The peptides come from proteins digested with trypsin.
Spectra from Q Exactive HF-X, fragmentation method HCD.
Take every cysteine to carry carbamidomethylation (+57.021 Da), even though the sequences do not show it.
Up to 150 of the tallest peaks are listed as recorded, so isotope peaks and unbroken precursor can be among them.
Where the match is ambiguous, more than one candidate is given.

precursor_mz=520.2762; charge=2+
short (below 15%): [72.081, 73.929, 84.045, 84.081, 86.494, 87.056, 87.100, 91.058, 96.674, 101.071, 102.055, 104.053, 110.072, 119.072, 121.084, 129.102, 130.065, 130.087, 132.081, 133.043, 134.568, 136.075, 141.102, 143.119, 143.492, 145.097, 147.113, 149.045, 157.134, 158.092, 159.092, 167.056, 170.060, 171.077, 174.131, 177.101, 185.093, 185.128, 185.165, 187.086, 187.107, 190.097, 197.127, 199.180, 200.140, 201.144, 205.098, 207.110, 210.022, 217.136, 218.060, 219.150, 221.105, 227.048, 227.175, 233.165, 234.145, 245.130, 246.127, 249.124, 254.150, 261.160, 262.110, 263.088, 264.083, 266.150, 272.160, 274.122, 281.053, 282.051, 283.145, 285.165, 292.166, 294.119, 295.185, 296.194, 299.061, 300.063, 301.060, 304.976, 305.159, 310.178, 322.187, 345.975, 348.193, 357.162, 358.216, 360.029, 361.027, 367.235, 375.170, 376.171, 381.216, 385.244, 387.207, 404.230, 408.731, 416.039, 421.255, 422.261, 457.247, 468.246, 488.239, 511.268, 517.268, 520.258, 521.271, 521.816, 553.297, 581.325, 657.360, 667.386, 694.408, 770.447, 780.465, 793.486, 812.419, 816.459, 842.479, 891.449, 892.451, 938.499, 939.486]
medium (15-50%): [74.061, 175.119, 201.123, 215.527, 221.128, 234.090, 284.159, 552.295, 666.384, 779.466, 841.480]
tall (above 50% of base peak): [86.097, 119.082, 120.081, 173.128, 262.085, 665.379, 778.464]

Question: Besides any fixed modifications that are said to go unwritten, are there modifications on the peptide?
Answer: No modifications to list.

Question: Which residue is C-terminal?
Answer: Residue: arginine (R).

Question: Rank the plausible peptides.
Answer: TCLLMVFR
Conf.: 0.99
Lower-ranked matches: none in contention

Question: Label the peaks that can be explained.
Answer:
imm V 72.08
a1 74.06
imm L/I 86.10
imm L/I iso1 87.10
imm M 104.05
imm F 120.08
imm F iso1 121.08
imm C(cam) 133.04
y1-17 158.09
y1 175.12
int. LL-28 199.18
int. LM-28 217.14
int. LL 227.18
a2 234.09
int. LM 245.13
int. CL-28 246.13
b2 262.09
b2 iso1 263.09
int. CL 274.12
y2-17 305.16
y2 322.19
b3-18 357.16
int. LLM 358.22
b3 375.17
b3 iso1 376.17
int. CLL 387.21
y3-17 404.23
y3 421.26
y3 iso1 422.26
parent-18^2 511.27
y4 552.30
y4 iso1 553.30
y5 665.38
y5 iso1 666.38
y5 iso2 667.39
y6 778.46
y6 iso1 779.47
y6 iso2 780.47
y7 938.50

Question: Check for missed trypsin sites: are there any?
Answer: No missed cleavages.

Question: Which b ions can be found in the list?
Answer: b2 and b3.